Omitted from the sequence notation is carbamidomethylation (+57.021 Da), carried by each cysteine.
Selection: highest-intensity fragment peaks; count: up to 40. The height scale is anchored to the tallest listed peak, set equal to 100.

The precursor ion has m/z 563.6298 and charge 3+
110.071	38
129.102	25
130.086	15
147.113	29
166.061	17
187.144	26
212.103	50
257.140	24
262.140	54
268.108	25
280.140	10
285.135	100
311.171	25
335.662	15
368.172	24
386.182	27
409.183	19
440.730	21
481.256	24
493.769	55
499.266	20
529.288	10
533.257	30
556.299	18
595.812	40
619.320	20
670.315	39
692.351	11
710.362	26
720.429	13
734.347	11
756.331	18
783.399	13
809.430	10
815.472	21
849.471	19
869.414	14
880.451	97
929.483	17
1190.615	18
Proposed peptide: FHTIPNVPLHGVDDK
Est. probability: 99%
Modifications: none
Chemical formula: C77H117N21O22
Intensity explained: 75%
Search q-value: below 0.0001
Species: Prevotella intermedia
Neutral mass: 1687.868 Da
Ion assignments:
110.07  imm(H)
129.10  y1-H2O
130.09  y1-NH3
147.11  y1
212.10  int(PN)
257.14  a2
262.14  y2
285.14  b2
311.17  int(PNV)
335.66  y6²⁺
368.17  b3-H2O
386.18  b3
409.18  int(HGVD)
440.73  y8²⁺
481.26  b4-H2O
499.27  b4
533.26  y5
595.81  y11²⁺
619.32  int(PLHGVD)
670.32  y6
692.35  b6-H2O
710.36  b6
783.40  y7
809.43  b7
880.45  y8
1190.62  y11

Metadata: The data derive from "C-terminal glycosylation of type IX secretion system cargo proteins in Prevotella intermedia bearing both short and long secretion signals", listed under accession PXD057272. Sample source (organism): Prevotella intermedia ATCC 25611 = DSM 20706. Recorded for this sample: strain: ATCC 25611; medium: brain-heart infusion and tryptic soy broth with hemin, vitamin K and cysteine; time: 24 h growth. Digested with trypsin. Spectra were acquired on Orbitrap Fusion Lumos.